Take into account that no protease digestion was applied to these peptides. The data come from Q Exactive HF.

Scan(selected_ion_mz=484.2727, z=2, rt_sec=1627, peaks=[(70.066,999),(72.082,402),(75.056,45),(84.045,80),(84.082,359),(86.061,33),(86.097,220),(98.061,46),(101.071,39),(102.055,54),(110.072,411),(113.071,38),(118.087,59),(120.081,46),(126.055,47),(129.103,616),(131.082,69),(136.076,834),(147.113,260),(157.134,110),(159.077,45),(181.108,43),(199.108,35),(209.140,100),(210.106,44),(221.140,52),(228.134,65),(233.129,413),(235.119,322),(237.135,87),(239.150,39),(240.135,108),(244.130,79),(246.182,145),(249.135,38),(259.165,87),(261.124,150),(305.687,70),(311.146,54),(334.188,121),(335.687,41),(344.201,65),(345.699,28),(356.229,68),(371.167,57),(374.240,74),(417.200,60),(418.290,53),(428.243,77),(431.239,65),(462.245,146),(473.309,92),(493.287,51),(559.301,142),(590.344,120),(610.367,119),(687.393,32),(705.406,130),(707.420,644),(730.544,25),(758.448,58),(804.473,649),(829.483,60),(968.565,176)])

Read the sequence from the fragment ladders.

The precursor m/z of 484.2727 at charge 2+ translates to a neutral mass of 966.531 Da.

y-ion ladder, read starting at the C-terminus, from H2O plus a proton (19.018):
y1 118.087: +99.069 = V
y2 246.182: +128.095 = K
y3 374.240: +128.058 = Q
y4 473.309: +99.069 = V
y5 610.367: +137.058 = H
y6 707.420: +97.053 = P
y7 804.473: +97.053 = P
Intact peptide (MH+) less the final y ion: 163.07 = Y

The matching sequence is YPPHVQKV, which has a calculated mass of 966.529 Da.

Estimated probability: 99%
Ions assigned: y1 (118.09), y2 (246.18), y3 (374.24), y4 (473.31), y5 (610.37), y5(2+) (305.69), y6 (707.42), y7 (804.47), b2 (261.12), y3-18 (356.23), y6-17(2+) (345.70), a2 (233.13), HV-28 internal (209.14), VQ internal (228.13), PH internal (235.12), HV internal (237.14), PHV internal (334.19), PPHV internal (431.24), PHVQ internal (462.25), HVQK internal (493.29), PPHVQ internal (559.30), PHVQK internal (590.34), PPHVQK internal (687.39), imm(P) (70.07), imm(V) (72.08), imm(Q-17) (84.05), imm(K-17) (84.08), imm(Q) (101.07), imm(H) (110.07), imm(Y) (136.08)